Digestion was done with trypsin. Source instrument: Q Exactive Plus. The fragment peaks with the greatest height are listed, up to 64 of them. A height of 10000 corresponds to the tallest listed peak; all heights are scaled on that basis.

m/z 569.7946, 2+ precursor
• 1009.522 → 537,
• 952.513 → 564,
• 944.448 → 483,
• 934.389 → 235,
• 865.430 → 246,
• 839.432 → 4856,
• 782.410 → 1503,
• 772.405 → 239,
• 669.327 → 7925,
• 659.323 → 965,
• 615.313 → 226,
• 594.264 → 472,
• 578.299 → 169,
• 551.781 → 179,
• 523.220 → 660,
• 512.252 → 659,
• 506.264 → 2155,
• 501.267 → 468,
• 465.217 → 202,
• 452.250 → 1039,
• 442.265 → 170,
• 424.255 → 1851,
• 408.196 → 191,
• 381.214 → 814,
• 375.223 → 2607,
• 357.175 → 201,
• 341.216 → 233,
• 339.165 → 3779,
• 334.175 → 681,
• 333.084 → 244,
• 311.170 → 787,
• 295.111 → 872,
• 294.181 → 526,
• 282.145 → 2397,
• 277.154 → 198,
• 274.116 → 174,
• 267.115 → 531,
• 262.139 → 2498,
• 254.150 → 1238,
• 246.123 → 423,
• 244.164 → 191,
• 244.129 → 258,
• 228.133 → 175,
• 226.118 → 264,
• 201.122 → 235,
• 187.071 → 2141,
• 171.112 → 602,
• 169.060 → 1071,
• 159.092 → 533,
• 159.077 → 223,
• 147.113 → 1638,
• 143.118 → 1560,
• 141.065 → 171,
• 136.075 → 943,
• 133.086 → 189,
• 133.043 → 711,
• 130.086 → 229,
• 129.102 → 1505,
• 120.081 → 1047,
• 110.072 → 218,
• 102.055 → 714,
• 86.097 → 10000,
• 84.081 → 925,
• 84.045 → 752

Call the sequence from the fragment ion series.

Precursor at m/z 569.7946 and 2+, hence neutral mass 1137.575 Da.

Reading from the C-terminal end, the y series starts at water plus a proton (19.018):
y1 147.113: +128.095 = K
y2 262.139: +115.026 = D
y3 375.223: +113.084 = L/I
y4 506.264: +131.041 = M
y5 669.327: +163.063 = Y
y6 782.410: +113.083 = L/I
y7 839.432: +57.022 = G
y8 952.513: +113.081 = L/I
Delta (MH+ - last y): 186.07 = a gap (could be W, or A + D, or E + G, in either order)

b series from the N-terminal end, starting value H+ (1.007):
b? 187.071: +186.064 = a gap (could be W, or A + D, or E + G, in either order)
b? 357.175: +170.104 = a gap (could be A + V, or G + L/I, in either order)

What the steps support is [gap 186.064]LGLYMLDK; they leave the rest open. I and L are not distinguished.

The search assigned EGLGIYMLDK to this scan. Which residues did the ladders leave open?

186.064: EG, 186.064 by calculation
The peptide's calculated mass is 1137.574 Da.

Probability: 99%
Assignments: 84.05 (immonium E-H2O); 84.08 (immonium K-NH3); 86.10 (immonium L/I); 102.06 (a1); 129.10 (y1-H2O); 130.09 (y1-NH3); 136.08 (immonium Y); 143.12 (GL-CO internal); 147.11 (y1); 159.08 (a2); 169.06 (b2-H2O); 171.11 (GL internal); 187.07 (b2); 228.13 (GLG internal); 244.13 (y2-H2O); 262.14 (y2); 267.12 (YM-CO internal); 277.15 (IY internal); 282.15 (b3-H2O); 295.11 (YM internal); 334.18 (GIY internal); 339.17 (b4-H2O); 341.22 (GLGI internal); 357.18 (b4); 375.22 (y3); 408.20 (IYM internal); 452.25 (b5-H2O); 465.22 (GIYM internal); 506.26 (y4); 523.22 (YMLD internal); 615.31 (b6-H2O); 669.33 (y5); 782.41 (y6); 839.43 (y7); 952.51 (y8)